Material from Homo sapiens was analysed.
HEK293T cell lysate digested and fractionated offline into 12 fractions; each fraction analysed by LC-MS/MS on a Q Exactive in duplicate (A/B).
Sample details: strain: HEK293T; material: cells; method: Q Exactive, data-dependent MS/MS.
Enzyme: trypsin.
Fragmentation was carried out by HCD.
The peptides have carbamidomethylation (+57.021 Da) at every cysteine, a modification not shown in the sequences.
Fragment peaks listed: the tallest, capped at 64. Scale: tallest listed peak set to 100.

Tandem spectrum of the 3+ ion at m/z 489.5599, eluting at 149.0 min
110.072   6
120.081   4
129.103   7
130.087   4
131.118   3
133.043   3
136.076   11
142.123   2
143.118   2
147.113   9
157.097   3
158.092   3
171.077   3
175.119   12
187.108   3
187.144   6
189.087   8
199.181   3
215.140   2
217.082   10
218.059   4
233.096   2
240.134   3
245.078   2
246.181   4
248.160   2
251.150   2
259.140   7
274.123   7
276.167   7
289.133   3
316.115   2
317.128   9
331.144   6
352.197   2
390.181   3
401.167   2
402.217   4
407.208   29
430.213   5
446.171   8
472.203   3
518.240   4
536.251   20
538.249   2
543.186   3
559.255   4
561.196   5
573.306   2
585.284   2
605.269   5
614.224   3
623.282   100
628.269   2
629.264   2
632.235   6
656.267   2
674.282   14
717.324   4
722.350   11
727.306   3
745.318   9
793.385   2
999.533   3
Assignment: ICGVEDAVSEMTR (confidence 99%)
Modifications: only the fixed ones
Molecular formula: C58H99N17O23S2
Precursor mass error: +2.6 ppm
Backbone bonds with an ion: 11 of 12
Residues the ladder does not order: I1-C2
Fragment matches: [(175.119, "y(1)"), (276.167, "y(2)"), (407.208, "y(3)"), (536.251, "y(4)"), (623.282, "y(5)"), (722.350, "y(6)"), (793.385, "y(7)"), (274.123, "b(2)"), (331.144, "b(3)"), (430.213, "b(4)"), (559.255, "b(5)"), (674.282, "b(6)"), (745.318, "b(7)"), (158.092, "y(1)-NH3"), (259.140, "y(2)-NH3"), (390.181, "y(3)-NH3"), (518.240, "y(4)-H2O"), (605.269, "y(5)-H2O"), (656.267, "b(6)-H2O"), (727.306, "b(7)-H2O"), (402.217, "a(4)"), (717.324, "a(7)"), (129.103, "int. GV-CO"), (157.097, "int. GV"), (187.108, "int. VS"), (189.087, "int. SE-CO"), (217.082, "int. SE"), (218.059, "int. CG"), (233.096, "int. MT"), (245.078, "int. ED"), (316.115, "int. EDA"), (317.128, "int. CGV"), (401.167, "int. GVED"), (446.171, "int. CGVE"), (133.043, "Imm-C(cam)")]